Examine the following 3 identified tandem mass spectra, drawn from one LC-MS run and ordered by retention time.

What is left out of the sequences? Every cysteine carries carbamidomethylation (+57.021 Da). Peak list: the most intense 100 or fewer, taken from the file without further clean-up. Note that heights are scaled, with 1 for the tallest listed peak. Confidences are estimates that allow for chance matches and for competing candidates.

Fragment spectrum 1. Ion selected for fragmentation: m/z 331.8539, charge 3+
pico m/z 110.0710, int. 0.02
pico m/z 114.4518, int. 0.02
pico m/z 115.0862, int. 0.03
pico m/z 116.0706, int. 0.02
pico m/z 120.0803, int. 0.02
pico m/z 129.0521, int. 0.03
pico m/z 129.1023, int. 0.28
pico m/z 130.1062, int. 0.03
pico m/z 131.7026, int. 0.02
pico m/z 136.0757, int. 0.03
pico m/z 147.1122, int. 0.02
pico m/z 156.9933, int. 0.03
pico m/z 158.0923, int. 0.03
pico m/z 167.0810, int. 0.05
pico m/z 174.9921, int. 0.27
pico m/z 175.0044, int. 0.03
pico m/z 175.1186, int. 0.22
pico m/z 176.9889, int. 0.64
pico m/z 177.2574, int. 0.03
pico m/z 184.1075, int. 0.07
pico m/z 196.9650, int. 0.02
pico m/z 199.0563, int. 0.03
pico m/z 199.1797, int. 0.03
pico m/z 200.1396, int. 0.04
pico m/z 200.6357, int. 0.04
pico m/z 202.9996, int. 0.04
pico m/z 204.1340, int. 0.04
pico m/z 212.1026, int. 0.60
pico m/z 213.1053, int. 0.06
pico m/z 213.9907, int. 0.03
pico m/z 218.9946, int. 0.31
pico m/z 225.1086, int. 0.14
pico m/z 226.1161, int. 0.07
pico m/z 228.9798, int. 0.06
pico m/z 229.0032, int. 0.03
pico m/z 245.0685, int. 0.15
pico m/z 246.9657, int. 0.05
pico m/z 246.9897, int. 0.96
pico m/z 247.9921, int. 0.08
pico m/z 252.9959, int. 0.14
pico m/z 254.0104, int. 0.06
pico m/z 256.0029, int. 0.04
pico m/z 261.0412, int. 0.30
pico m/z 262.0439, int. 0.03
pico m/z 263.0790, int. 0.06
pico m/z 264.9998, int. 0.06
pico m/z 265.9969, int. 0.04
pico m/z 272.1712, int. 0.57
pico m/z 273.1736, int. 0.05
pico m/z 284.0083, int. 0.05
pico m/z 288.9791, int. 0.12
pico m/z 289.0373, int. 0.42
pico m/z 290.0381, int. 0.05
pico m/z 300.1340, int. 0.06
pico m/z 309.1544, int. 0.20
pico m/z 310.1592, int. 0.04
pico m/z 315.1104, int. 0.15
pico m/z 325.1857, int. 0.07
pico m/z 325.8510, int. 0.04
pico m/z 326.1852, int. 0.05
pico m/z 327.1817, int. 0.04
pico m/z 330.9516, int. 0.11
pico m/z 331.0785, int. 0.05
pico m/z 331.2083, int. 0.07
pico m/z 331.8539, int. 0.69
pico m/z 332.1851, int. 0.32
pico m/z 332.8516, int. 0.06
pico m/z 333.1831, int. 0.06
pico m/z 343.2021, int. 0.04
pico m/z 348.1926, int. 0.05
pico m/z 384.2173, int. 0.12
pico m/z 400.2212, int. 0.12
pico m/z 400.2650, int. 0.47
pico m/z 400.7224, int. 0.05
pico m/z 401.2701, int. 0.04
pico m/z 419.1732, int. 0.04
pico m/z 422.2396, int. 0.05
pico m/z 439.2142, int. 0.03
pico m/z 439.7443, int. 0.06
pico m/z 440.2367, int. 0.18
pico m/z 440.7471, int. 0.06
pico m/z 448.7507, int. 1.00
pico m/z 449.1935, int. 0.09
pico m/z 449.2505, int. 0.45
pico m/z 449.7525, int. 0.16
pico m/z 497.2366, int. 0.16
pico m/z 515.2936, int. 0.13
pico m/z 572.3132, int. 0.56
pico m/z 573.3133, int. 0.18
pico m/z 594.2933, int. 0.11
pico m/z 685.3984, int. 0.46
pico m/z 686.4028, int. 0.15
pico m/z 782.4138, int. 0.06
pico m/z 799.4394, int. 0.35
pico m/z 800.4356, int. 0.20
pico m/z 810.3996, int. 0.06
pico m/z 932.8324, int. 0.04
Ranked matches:
1. PPNLGDKPR 99%
Matched intensity: 57%
Residues whose order the peaks leave open: none
Marked peaks:
m/z 175.1186: y1
m/z 272.1712: y2
m/z 400.2650: y3
m/z 200.6357: y3^2+
m/z 515.2936: y4
m/z 572.3132: y5
m/z 685.3984: y6
m/z 343.2021: y6^2+
m/z 799.4394: y7
m/z 400.2212: y7^2+
m/z 448.7507: y8^2+
m/z 309.1544: b3
m/z 422.2396: b4
m/z 594.2933: b6
m/z 158.0923: y1-NH3
m/z 782.4138: y7-NH3
m/z 439.7443: y8-H2O^2+
m/z 440.2367: y8-NH3^2+
m/z 325.8510: p-H2O^3+
m/z 331.8539: p^3+
m/z 184.1075: internal PN-CO
m/z 212.1026: internal PN
m/z 325.1857: internal PNL
m/z 497.2366: internal PNLGD
m/z 213.1053: internal PN iso1
m/z 273.1736: y2 iso1
m/z 310.1592: b3 iso1
m/z 332.1851: p^3+ iso1
m/z 400.7224: y7^2+ iso1
m/z 401.2701: y3 iso1
m/z 449.2505: y8^2+ iso1
m/z 449.7525: y8^2+ iso2
m/z 573.3133: y5 iso1
m/z 686.4028: y6 iso1
m/z 800.4356: y7 iso1

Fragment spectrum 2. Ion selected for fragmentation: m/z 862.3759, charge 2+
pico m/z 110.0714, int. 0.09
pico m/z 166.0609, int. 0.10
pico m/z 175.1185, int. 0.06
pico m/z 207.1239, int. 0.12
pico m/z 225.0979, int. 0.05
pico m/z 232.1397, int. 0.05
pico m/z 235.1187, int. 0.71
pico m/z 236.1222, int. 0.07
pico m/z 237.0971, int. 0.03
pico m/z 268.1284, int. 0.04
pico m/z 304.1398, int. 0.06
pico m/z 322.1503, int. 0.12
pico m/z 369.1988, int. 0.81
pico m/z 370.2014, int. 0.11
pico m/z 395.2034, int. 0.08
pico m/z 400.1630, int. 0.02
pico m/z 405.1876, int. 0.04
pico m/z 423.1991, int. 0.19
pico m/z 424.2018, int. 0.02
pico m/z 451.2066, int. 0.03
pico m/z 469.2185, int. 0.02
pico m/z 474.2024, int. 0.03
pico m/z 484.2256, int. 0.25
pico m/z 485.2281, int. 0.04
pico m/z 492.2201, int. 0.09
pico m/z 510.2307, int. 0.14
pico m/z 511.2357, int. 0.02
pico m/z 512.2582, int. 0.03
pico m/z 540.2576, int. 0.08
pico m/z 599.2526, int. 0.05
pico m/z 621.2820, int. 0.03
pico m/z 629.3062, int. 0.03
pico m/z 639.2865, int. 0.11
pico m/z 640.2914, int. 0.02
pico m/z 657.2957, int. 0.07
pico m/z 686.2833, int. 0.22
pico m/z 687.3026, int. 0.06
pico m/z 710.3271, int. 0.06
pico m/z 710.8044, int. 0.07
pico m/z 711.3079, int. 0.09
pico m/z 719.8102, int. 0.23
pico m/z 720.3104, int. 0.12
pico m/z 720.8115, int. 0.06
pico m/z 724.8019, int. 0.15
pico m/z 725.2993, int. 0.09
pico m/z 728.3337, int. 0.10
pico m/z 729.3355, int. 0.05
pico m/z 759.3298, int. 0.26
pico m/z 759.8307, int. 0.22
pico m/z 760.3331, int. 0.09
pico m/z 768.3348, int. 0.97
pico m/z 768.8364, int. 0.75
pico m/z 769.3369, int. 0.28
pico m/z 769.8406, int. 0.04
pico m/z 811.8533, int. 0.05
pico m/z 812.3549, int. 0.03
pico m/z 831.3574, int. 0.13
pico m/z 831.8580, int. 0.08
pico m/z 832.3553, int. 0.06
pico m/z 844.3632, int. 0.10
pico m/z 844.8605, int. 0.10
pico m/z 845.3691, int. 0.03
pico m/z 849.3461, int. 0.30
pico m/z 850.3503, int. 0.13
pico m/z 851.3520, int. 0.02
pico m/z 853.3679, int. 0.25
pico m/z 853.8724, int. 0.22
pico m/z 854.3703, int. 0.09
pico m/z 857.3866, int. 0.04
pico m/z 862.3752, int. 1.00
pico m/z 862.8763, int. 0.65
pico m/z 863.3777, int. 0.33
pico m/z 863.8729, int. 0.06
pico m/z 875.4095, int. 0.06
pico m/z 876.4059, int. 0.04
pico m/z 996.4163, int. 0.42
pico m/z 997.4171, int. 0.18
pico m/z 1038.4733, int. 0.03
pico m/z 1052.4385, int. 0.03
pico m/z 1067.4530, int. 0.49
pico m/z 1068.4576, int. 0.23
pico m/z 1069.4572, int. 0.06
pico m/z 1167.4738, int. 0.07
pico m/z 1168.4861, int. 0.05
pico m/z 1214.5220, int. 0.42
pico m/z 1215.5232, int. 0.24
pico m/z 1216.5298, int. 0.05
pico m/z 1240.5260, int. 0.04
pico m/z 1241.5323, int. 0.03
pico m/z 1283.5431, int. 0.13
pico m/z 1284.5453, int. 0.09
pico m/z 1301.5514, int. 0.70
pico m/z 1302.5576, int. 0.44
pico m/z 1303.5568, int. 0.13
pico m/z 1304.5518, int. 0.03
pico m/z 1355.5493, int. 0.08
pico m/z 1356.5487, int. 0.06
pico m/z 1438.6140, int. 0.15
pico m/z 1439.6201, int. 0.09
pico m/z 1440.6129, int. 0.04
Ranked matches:
1. TSPHSFAFYSDDHGR 99%
Matched intensity: 92%
Residues whose order the peaks leave open: none
Marked peaks:
m/z 175.1185: y1
m/z 232.1397: y2
m/z 369.1988: y3
m/z 484.2256: y4
m/z 599.2526: y5
m/z 686.2833: y6
m/z 849.3461: y7
m/z 996.4163: y8
m/z 1067.4530: y9
m/z 1214.5220: y10
m/z 1301.5514: y11
m/z 1438.6140: y12
m/z 719.8102: y12^2+
m/z 768.3348: y13^2+
m/z 811.8533: y14^2+
m/z 423.1991: b4
m/z 510.2307: b5
m/z 657.2957: b6
m/z 728.3337: b7
m/z 875.4095: b8
m/z 1038.4733: b9
m/z 1240.5260: b11
m/z 1355.5493: b12
m/z 1283.5431: y11-H2O
m/z 710.8044: y12-H2O^2+
m/z 759.3298: y13-H2O^2+
m/z 268.1284: b3-H2O
m/z 405.1876: b4-H2O
m/z 492.2201: b5-H2O
m/z 639.2865: b6-H2O
m/z 710.3271: b7-H2O
m/z 857.3866: b8-H2O
m/z 395.2034: a4
m/z 629.3062: a6
m/z 853.3679: p-H2O^2+
m/z 862.3752: p^2+
m/z 207.1239: internal PH-CO
m/z 225.0979: internal HS
m/z 235.1187: internal PH
m/z 304.1398: internal SPH-H2O
m/z 322.1503: internal SPH
m/z 469.2185: internal PHSF
m/z 540.2576: internal PHSFA
m/z 110.0714: immonium H
m/z 236.1222: internal PH iso1
m/z 370.2014: y3 iso1
m/z 424.2018: b4 iso1
m/z 485.2281: y4 iso1
m/z 511.2357: b5 iso1
m/z 640.2914: b6-H2O iso1
m/z 711.3079: y12-H2O^2+ iso1
m/z 720.3104: y12^2+ iso1
m/z 720.8115: y12^2+ iso2
m/z 729.3355: b7 iso1
m/z 759.8307: y13-H2O^2+ iso1
m/z 760.3331: y13-H2O^2+ iso2
m/z 768.8364: y13^2+ iso1
m/z 769.3369: y13^2+ iso2
m/z 769.8406: y13^2+ iso3
m/z 812.3549: y14^2+ iso1
m/z 850.3503: y7 iso1
m/z 851.3520: y7 iso2
m/z 853.8724: p-H2O^2+ iso1
m/z 854.3703: p-H2O^2+ iso2
m/z 862.8763: p^2+ iso1
m/z 863.3777: p^2+ iso2
m/z 863.8729: p^2+ iso3
m/z 876.4059: b8 iso1
m/z 997.4171: y8 iso1
m/z 1068.4576: y9 iso1
m/z 1069.4572: y9 iso2
m/z 1215.5232: y10 iso1
m/z 1216.5298: y10 iso2
m/z 1241.5323: b11 iso1
m/z 1284.5453: y11-H2O iso1
m/z 1302.5576: y11 iso1
m/z 1303.5568: y11 iso2
m/z 1304.5518: y11 iso3
m/z 1356.5487: b12 iso1
m/z 1439.6201: y12 iso1
m/z 1440.6129: y12 iso2

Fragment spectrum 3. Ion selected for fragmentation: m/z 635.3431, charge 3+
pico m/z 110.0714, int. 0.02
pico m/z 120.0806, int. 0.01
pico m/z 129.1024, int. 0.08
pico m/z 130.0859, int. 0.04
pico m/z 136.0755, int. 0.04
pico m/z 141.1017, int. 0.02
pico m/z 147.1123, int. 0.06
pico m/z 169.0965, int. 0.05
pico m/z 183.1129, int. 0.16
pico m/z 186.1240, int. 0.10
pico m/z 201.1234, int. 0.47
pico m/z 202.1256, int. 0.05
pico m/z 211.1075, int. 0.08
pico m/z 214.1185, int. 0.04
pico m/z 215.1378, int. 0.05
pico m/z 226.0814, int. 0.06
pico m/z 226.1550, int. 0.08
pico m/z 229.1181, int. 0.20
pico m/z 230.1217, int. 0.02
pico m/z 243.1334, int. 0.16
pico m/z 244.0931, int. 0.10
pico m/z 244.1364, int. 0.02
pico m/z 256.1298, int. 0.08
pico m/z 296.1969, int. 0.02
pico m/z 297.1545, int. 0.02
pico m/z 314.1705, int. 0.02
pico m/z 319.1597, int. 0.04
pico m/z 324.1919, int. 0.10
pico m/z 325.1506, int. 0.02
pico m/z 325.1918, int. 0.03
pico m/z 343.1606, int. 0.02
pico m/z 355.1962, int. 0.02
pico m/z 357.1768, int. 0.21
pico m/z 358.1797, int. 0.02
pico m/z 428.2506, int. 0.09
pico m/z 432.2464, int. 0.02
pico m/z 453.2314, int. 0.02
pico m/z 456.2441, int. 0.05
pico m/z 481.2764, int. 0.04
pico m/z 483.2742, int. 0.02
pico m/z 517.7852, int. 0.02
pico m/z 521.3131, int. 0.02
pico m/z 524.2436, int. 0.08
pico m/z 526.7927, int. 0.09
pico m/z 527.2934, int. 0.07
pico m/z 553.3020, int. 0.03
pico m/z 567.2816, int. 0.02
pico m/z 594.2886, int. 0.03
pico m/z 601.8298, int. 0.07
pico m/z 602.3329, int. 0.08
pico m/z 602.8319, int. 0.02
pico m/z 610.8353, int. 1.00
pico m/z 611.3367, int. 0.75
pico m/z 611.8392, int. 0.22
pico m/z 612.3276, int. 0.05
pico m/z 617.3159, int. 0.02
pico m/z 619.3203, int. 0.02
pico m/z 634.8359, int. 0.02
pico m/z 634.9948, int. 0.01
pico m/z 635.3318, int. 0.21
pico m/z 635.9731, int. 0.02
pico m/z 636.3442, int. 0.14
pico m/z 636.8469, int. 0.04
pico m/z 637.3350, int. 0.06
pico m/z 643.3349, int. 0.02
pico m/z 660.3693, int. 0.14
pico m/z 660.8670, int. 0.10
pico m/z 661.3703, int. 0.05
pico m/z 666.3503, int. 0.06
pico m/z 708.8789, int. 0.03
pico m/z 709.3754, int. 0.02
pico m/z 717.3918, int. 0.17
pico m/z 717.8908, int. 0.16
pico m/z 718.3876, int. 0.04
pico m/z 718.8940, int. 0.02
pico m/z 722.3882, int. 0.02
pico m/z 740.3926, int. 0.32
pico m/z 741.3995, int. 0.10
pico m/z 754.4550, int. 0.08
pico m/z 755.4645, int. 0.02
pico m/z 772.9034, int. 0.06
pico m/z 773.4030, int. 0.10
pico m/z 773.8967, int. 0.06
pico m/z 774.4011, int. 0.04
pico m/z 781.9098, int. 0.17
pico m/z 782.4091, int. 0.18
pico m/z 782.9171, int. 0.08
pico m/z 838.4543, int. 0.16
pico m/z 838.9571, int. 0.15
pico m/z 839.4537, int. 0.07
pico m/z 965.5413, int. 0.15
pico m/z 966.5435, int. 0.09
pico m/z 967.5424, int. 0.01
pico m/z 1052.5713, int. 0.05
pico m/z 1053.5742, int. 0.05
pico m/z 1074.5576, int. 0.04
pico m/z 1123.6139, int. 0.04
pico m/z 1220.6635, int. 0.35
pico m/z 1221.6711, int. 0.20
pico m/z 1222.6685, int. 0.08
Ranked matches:
1. EVLENVPASPKPPNLGDK 99%
Matched intensity: 86%
Residues whose order the peaks leave open: E1-V2, P10-K11, P13-N14, G16-D17
Marked peaks:
m/z 147.1123: y1
m/z 319.1597: y3
m/z 432.2464: y4
m/z 643.3349: y6
m/z 740.3926: y7
m/z 965.5413: y9
m/z 483.2742: y9^2+
m/z 1052.5713: y10
m/z 526.7927: y10^2+
m/z 1123.6139: y11
m/z 1220.6635: y12
m/z 610.8353: y12^2+
m/z 660.3693: y13^2+
m/z 717.3918: y14^2+
m/z 781.9098: y15^2+
m/z 838.4543: y16^2+
m/z 229.1181: b2
m/z 129.1024: y1-H2O
m/z 130.0859: y1-NH3
m/z 722.3882: y7-H2O
m/z 517.7852: y10-H2O^2+
m/z 553.3020: y11-H2O^2+
m/z 601.8298: y12-H2O^2+
m/z 708.8789: y14-NH3^2+
m/z 772.9034: y15-H2O^2+
m/z 773.4030: y15-NH3^2+
m/z 211.1075: b2-H2O
m/z 324.1919: b3-H2O
m/z 453.2314: b4-H2O
m/z 567.2816: b5-H2O
m/z 666.3503: b6-H2O
m/z 201.1234: a2
m/z 141.1017: internal PA-CO
m/z 169.0965: internal PA
m/z 186.1240: internal NV-CO
m/z 214.1185: internal NV
m/z 215.1378: internal LE-CO
m/z 226.0814: internal EN-H2O
m/z 226.1550: internal PK
m/z 243.1334: internal LE
m/z 244.0931: internal EN
m/z 256.1298: internal PAS
m/z 325.1506: internal ENV-H2O
m/z 343.1606: internal ENV
m/z 355.1962: internal VPAS
m/z 357.1768: internal LEN
m/z 456.2441: internal VLEN
m/z 481.2764: internal PASPK
m/z 594.2886: internal PPNLGD
m/z 202.1256: a2 iso1
m/z 230.1217: b2 iso1
m/z 244.1364: internal LE iso1
m/z 325.1918: b3-H2O iso1
m/z 358.1797: internal LEN iso1
m/z 527.2934: y10^2+ iso1
m/z 602.3329: y12-H2O^2+ iso1
m/z 602.8319: y12-H2O^2+ iso2
m/z 611.3367: y12^2+ iso1
m/z 611.8392: y12^2+ iso2
m/z 660.8670: y13^2+ iso1
m/z 661.3703: y13^2+ iso2
m/z 709.3754: y14-NH3^2+ iso1
m/z 717.8908: y14^2+ iso1
m/z 718.3876: y14^2+ iso2
m/z 718.8940: y14^2+ iso3
m/z 741.3995: y7 iso1
m/z 782.4091: y15^2+ iso1
m/z 782.9171: y15^2+ iso2
m/z 838.9571: y16^2+ iso1
m/z 839.4537: y16^2+ iso2
m/z 966.5435: y9 iso1
m/z 967.5424: y9 iso2
m/z 1053.5742: y10 iso1
m/z 1221.6711: y12 iso1
m/z 1222.6685: y12 iso2

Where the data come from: This sample is of Homo sapiens origin. The protease used was trypsin. Fragment ions were generated by HCD.